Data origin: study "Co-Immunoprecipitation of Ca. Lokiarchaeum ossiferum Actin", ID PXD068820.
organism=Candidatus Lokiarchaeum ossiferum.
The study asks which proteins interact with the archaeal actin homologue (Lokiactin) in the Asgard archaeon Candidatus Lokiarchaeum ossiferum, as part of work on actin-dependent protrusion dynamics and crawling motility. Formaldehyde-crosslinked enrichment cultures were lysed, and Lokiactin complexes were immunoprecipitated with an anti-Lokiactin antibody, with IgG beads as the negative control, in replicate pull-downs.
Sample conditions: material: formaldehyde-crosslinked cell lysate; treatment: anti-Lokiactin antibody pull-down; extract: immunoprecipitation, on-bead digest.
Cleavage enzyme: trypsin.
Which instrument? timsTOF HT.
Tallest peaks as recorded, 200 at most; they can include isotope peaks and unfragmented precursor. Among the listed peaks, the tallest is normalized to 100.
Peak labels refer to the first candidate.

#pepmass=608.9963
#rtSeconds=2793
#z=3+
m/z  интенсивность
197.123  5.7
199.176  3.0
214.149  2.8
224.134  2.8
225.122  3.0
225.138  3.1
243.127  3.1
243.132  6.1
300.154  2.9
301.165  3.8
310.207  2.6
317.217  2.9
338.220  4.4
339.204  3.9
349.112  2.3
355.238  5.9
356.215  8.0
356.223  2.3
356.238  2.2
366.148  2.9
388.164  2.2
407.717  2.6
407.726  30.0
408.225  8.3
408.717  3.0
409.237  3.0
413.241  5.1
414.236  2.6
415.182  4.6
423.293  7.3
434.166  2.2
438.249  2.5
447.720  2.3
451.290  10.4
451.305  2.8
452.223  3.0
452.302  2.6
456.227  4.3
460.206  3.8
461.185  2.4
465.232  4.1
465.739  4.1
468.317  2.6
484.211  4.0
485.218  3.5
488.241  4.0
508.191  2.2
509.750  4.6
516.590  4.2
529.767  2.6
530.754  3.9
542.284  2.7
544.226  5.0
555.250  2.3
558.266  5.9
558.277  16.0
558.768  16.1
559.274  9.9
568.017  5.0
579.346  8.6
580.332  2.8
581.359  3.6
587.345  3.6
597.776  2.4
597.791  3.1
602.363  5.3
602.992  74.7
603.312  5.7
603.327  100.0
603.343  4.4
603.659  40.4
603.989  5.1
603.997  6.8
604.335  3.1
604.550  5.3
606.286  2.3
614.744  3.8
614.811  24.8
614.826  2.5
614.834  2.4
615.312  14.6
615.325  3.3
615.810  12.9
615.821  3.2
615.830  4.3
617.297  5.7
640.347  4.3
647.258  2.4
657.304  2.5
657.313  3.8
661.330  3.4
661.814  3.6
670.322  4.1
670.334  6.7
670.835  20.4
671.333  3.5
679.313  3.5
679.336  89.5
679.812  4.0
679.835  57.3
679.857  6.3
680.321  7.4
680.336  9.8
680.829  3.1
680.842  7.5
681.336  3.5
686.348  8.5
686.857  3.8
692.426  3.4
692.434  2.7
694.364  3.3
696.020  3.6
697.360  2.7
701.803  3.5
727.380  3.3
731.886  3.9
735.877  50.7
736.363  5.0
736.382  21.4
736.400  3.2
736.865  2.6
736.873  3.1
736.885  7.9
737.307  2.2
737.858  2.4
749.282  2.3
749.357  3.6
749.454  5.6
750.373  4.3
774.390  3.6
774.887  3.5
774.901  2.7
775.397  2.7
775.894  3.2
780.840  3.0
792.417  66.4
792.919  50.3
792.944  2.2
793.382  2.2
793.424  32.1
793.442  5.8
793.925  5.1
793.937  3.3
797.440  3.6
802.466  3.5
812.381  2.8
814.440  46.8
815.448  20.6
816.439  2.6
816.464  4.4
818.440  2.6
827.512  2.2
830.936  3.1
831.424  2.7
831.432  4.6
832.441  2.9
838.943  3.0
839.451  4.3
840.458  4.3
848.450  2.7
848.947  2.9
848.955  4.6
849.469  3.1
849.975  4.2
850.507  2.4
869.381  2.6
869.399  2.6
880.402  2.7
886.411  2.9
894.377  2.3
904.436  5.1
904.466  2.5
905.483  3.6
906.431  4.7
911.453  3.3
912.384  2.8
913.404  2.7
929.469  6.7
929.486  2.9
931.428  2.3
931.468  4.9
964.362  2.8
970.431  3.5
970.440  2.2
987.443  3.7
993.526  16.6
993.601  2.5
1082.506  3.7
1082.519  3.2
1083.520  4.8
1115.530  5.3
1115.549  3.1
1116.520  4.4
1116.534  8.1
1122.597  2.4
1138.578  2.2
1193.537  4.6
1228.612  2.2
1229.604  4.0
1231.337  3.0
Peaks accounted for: y3 317.22, y5 602.36, y7 814.44, y7(2+) 407.73, y8 929.47, y8(2+) 465.23, y9(2+) 529.77, y10 1115.53, y10(2+) 558.27, y11 1228.61, y11(2+) 614.81, y12(2+) 679.34, y13(2+) 735.88, y14(2+) 792.42, y15(2+) 848.96, b3 355.24, b4 468.32, y8-H2O 911.45, y8-H2O(2+) 456.23, y12-H2O(2+) 670.32, y15-NH3(2+) 840.46, b2-NH3 225.12, b4-NH3 451.29, b5-H2O 579.35, b5-NH3 580.33, b6-H2O 692.43, b7-H2O 749.45, b9-H2O 993.53, b14-H2O(2+) 774.39, b15-H2O(2+) 830.94, b15-NH3(2+) 831.43, prec-H2O(3+) 602.99, prec-NH3(3+) 603.33, internal-IE 243.13, internal-ELG 300.15, internal-LIE 356.22, internal-IELG 413.24, internal-LGED 415.18, internal-DPDR 484.21, internal-PDREG 555.25, b3 13C 356.24, y7(2+) 13C 408.23, prec-NH3(3+) 13C 603.66, prec-NH3(3+) 13C2 603.99, prec-NH3(3+) 13C2 604.00, prec-NH3(3+) 13C3 604.34, y11(2+) 13C 615.31, y11(2+) 13C2 615.81, y12(2+) 13C 679.84, y12(2+) 13C2 680.34, y12(2+) 13C3 680.84, y13(2+) 13C 736.38, b14-H2O(2+) 13C 774.89, y14(2+) 13C 792.92, y14(2+) 13C2 793.42, y14(2+) 13C3 793.93, y7 13C 815.45
First choice: QLLIELGEDPDREGLK
Estimated probability: 0.99
Lower-ranked matches: -
Molecular formula: C79H133N21O28 | Calculated mass: 1823.9629 Da | Mass error: +2.3 ppm | From protein: GTP cyclohydrolase 1 (folE, A0ABY6HWY0) | Organism: Candidatus Lokiarchaeum | Precursor neutral mass: 1823.967 Da